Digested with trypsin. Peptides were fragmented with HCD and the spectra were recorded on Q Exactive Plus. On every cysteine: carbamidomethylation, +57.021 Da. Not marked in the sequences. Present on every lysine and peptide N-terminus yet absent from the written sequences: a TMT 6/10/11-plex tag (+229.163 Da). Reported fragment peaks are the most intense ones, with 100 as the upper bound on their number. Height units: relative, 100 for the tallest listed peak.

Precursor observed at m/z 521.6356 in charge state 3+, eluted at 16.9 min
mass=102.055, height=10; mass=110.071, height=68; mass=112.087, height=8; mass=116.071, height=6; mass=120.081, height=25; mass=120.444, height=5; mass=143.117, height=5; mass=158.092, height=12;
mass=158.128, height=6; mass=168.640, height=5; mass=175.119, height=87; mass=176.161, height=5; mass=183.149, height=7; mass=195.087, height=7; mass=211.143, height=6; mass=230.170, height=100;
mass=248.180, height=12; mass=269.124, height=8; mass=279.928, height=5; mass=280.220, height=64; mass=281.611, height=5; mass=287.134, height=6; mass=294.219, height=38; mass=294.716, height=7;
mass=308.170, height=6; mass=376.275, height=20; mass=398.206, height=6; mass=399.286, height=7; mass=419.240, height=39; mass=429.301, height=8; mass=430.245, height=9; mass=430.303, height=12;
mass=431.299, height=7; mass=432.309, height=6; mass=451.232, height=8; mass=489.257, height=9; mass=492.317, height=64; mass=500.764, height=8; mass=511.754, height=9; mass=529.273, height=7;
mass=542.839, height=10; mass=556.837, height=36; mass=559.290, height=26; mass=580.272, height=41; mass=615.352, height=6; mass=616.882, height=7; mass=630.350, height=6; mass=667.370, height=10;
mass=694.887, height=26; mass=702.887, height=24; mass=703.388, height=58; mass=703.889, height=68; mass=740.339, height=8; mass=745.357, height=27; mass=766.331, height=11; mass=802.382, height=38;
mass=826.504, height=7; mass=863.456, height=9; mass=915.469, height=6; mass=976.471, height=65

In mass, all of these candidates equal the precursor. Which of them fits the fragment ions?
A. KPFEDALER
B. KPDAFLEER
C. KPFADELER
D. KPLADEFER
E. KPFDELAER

The answer is D, KPLADEFER.

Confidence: firm, 99%
Peak labels: 175.119 y(1) +R; 451.232 y(3) +FE; 580.272 y(4) +E; 766.331 y(6) +AD; 976.471 y(8) +PL; 294.219 b(1)++ +K; 399.286 b(3)++ +PL; 492.317 b(5)++ +AD; 556.837 b(6)++ +E; 694.887 b(8)++ +FE; 158.092 y(1)-NH3; 287.134 y(2)-NH3; 102.055 imm. E; 112.087 imm. R-NH3; 120.081 imm. F; 230.170 whole tag